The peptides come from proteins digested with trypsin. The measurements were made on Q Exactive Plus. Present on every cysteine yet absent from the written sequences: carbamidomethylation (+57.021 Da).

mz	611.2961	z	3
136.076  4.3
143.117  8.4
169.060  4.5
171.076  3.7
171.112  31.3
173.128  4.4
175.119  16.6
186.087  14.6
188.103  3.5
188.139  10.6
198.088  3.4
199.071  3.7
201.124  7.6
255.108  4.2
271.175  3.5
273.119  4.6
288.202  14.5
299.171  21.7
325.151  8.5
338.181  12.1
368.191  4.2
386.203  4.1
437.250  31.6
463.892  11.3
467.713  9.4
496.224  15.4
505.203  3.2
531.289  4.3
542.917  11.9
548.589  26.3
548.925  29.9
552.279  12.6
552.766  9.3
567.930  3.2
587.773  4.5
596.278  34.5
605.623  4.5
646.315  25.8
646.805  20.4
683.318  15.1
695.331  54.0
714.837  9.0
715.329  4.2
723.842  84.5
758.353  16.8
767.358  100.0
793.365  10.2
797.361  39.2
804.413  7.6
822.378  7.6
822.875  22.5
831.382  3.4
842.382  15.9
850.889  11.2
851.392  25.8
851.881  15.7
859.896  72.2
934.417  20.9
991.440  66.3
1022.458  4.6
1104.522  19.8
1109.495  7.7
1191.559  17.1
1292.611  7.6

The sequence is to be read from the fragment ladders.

The precursor sits at m/z 611.2961 with charge 3+, so the neutral mass is 1830.866 Da.

y series read C-terminus first; origin at water plus a proton (19.018):
y1 175.119: +156.101 = R
y2 338.181: +163.062 = Y
y3 437.250: +99.069 = V
y4 552.279: +115.029 = D
y5 683.318: +131.039 = M
y6 797.361: +114.043 = N
y7 934.417: +137.056 = H
y8 991.440: +57.023 = G
y9 1104.522: +113.082 = L/I
y10 1191.559: +87.037 = S
y11 1292.611: +101.052 = T
Remaining mass between the last y ion and MH+: 539.26 = an unresolved gap

For the b series, read from the N-terminus and start from a proton (1.007):
b2 171.112: +170.105 = a gap that fits A + V, or G + L/I (order open)
b3 299.171: +128.059 = Q
b4 386.203: +87.032 = S

Given the precursor mass, the b ion at 386.203 and the y ion at 1292.611 break bonds that are 154.07 apart: a gap that fits G + P (order open)

Together the steps give [gap 170.105]QS[gap 154.07]TSLGHNMDVYR, with each open stretch written as its mass. Each L may be isoleucine.

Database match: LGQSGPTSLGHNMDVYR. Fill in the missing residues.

LG weighs 170.106, for the gap of 170.105.
GP weighs 154.074, for the gap of 154.07.
The peptide's calculated mass is 1830.868 Da.

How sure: very high, 99%
Peak assignments: y14^2 767.358 | y13^2 723.842 | y16^2 859.896 | y8 991.440 | y12^2 695.331 | y6 797.361 | y10^2 596.278 | y3 437.250 | b2 171.112 | y16-NH3^2 851.392 | y15-NH3^2 822.875 | b3 299.171 | y7 934.417 | y11^2 646.805 | y9 1104.522 | y10 1191.559 | y14-H2O^2 758.353 | y1 175.119 | y8^2 496.224 | y5 683.318 | internal GQ 186.087 | y4 552.279 | y2 338.181 | y16-H2O^2 850.889 | y7^2 467.713 | y9^2 552.766 | y13-H2O^2 714.837 | a2 143.117 | internal SL 201.124 | y11 1292.611 | y15-H2O^2 822.378 | internal GQS 273.119 | p-NH3^3 605.623 | y10-NH3^2 587.773 | internal SL-CO 173.128 | imm(Y) 136.076 | y13-NH3^2 715.329 | internal GQS-H2O 255.108 | b4-H2O 368.191 | b4 386.203 | a3 271.175 | y15^2 831.382